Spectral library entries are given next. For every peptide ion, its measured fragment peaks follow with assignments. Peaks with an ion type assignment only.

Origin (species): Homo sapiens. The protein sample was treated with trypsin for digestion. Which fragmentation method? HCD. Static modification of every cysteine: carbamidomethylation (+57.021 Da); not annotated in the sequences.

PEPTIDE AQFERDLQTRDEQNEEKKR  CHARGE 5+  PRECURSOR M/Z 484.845
175.119; 100% y1
183.077; 82% b2-NH3
200.103; 86% b2
271.674; 56% y4-H2O++
303.214; 50% y2
336.195; 30% y5-H2O++
431.310; 78% y3
558.624; 68% y13+++
560.352; 100% y4
579.286; 68% y9-H2O++
579.784; 93% y9-H2O++ 13C
689.395; 37% y5
803.439; 24% y6
How sure: confident

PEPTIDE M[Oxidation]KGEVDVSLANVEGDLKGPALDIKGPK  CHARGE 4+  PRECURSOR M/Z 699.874
129.102; 38% y1-H2O
173.127; 16% int. SL-CO
186.086; 15% int. AN
186.122; 16% int. KG
187.107; 9% int. VS
201.122; 23% int. SL
214.118; 12% int. NV
215.103; 9% int. VD
244.166; 13% y2
301.186; 30% y3
302.099; 9% int. EGD
338.652; 14% b6++
388.189; 8% b7++
422.695; 46% b8-H2O++
429.284; 12% y4
431.701; 25% b8++
462.205; 9% b4
479.235; 28% b9-H2O++
488.247; 10% b9++
523.764; 16% b10++
542.373; 15% y5
562.356; 11% y11++
618.896; 15% y12++
676.294; 61% b6
704.909; 51% y14++
760.424; 19% y15-H2O++
769.428; 100% y15++
818.960; 27% y16++
844.382; 48% b8-H2O
862.392; 59% b8
875.984; 80% y17++
902.989; 21% y18-NH3++
911.502; 74% y18++
938.563; 19% y9
968.043; 16% y19++
995.584; 70% y10
1011.566; 23% y20++
How sure: confident

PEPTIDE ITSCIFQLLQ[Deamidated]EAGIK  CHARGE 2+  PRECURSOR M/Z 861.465
147.113; 13% y1
187.144; 17% a2
197.128; 13% b2-H2O
215.139; 17% b2
242.150; 8% int. QL
248.070; 22% int. SC
258.108; 11% int. EAG
276.134; 7% int. FQ
284.160; 13% b3-H2O
317.218; 12% y3
349.117; 7% int. TSC
361.153; 14% int. SCI
371.192; 18% int. EAGI
388.255; 17% y4
389.217; 7% int. IFQ
444.194; 11% b4-H2O
462.202; 16% b4
484.277; 7% int. QLLQ[Deamidated]
517.298; 18% y5
547.290; 9% a5
557.281; 8% b5-H2O
575.290; 10% b5
646.341; 26% y6
759.426; 43% y7
872.510; 45% y8
963.504; 10% b8
983.544; 18% y9-NH3
1000.568; 39% y9
1147.637; 100% y10
1260.721; 28% y11
1420.745; 16% y12
1507.779; 25% y13
How sure: confident